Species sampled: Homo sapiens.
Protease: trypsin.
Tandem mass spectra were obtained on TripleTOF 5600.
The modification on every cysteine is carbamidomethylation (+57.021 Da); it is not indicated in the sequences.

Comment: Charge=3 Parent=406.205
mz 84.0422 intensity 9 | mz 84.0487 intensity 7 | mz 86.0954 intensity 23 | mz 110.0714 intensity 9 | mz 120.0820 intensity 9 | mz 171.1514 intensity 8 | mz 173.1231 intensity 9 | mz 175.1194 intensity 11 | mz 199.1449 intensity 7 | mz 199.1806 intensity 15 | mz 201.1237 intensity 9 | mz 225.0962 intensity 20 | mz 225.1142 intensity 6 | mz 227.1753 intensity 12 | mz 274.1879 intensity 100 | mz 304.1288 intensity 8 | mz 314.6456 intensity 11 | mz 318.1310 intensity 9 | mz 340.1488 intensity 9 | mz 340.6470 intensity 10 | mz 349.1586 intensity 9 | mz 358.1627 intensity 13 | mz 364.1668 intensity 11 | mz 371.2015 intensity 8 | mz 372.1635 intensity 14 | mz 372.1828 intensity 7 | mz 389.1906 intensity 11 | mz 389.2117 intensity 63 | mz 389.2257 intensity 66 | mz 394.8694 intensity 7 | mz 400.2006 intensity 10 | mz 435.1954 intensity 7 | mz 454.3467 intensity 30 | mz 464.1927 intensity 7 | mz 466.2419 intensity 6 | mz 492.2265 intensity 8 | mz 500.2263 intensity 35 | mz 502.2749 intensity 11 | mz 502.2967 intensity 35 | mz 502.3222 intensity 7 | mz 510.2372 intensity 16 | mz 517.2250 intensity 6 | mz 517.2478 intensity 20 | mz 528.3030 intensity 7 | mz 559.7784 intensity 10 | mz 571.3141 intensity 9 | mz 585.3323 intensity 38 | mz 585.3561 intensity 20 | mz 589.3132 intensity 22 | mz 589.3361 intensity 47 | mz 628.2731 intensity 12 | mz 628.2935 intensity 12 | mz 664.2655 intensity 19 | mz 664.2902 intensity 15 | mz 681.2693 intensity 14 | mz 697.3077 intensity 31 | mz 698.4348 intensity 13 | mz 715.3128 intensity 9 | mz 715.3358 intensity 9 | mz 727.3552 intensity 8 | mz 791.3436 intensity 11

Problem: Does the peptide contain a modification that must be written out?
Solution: No, there is none to report.

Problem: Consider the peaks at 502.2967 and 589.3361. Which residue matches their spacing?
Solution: The match is serine (S): gap 87.0394, residue mass 87.0320.

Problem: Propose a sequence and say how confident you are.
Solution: SHFQQSLDVR
Estimated probability: 99%

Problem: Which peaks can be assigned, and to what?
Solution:
imm(L/I) 86.0954
imm(H) 110.0714
imm(F) 120.0820
y1 175.1194
internal-SL 201.1237
b2 225.0962
y2 274.1879
b5++ 314.6456
b6-H2O++ 349.1586
b6++ 358.1627
y3-H2O 371.2015
b3 372.1635
y3-NH3 372.1828
y3 389.2117
precursor-H2O+++ 400.2006
b4 500.2263
y4 502.2967
y5-H2O 571.3141
y5 589.3361
b5 628.2935
b6-H2O 697.3077
b6 715.3128

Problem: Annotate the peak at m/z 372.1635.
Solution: At m/z 372.1635: b3, corresponding to the first 3 residues (SHF), charge 1+.

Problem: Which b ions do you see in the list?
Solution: b2, b3, b4, b5 and b6.

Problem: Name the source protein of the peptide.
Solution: Glutamine and serine-rich protein 1 (QSER1, Q2KHR3), residues 888 to 897.